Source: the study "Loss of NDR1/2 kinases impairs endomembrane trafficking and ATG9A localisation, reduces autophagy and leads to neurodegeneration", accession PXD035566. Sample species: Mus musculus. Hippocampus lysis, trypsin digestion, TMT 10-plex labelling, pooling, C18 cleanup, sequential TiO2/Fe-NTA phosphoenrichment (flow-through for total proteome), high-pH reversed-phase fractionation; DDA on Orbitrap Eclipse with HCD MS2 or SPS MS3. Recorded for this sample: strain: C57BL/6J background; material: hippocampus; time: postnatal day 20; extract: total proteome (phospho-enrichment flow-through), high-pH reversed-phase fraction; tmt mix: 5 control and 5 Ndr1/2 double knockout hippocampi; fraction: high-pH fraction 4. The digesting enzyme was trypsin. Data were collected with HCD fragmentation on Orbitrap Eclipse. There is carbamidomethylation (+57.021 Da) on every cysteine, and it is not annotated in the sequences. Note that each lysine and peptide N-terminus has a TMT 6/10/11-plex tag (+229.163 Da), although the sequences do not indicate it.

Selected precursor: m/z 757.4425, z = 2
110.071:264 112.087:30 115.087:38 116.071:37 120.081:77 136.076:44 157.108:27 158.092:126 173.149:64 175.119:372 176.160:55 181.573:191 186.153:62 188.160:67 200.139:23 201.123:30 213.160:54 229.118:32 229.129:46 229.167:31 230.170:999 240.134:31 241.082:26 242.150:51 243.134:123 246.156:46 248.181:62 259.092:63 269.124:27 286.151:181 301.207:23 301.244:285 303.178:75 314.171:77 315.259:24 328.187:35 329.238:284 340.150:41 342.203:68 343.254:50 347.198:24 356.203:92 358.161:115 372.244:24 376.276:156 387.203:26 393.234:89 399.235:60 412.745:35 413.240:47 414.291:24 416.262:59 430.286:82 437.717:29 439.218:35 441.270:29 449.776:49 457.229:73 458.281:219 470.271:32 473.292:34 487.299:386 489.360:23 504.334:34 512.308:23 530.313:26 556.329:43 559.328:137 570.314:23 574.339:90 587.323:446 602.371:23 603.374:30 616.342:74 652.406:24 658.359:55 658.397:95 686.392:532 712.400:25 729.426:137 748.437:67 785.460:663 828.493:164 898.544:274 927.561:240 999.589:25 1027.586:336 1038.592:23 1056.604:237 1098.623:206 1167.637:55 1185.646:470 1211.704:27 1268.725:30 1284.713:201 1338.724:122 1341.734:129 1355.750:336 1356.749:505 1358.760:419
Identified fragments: y1 +R = 175.12; y2 +A = 246.16; y3 +G = 303.18; y4 +I = 416.26; y5 +A = 487.30; y6 +E = 616.34; y7 +L = 729.43; y8 +V = 828.49; y9 +V = 927.56; y10 +E = 1056.60; y11 +E = 1185.65; b1 +V = 329.24; b2 +E = 458.28; b3 +E = 587.32; b4 +V = 686.39; b5 +V = 785.46; b6 +L = 898.54; b7 +E = 1027.59; b8 +A = 1098.62; b9 +I = 1211.70; b10 +G = 1268.73; y1-H2O = 157.11; y1-NH3 = 158.09; y2-NH3 = 229.13; y3-NH3 = 286.15; y4-NH3 = 399.24; y5-NH3 = 470.27; y7-NH3 = 712.40; y10-H2O = 1038.59; y11-H2O = 1167.64; a1 = 301.24; a2 = 430.29; a3 = 559.33; a4 = 658.40; a7 = 999.59; precursor-H2O^2 = 748.44; EV-CO internal = 201.12; VL internal = 213.16; EV internal = 229.12; EE-H2O internal = 241.08; AIG internal = 242.15; LE internal = 243.13; EE internal = 259.09; LEA internal = 314.17; EVV internal = 328.19; EEV-H2O internal = 340.15; VLE internal = 342.20; EEV internal = 358.16; VLEA internal = 413.24; EVVL internal = 441.27; EEVV internal = 457.23; imm. R-NH3 = 112.09; tag ion = 230.17
Best match: VEEVVLEAIGAR
Confidence: confident
Calculated mass: 1512.8714 Da | Precursor error: -0.7 ppm | Explained intensity: 68% | Protein: Paralemmin-3 (Palm3, A2TJV2) | Species: Mus musculus | Observed mass: 1512.870 Da | Order taken from the database: none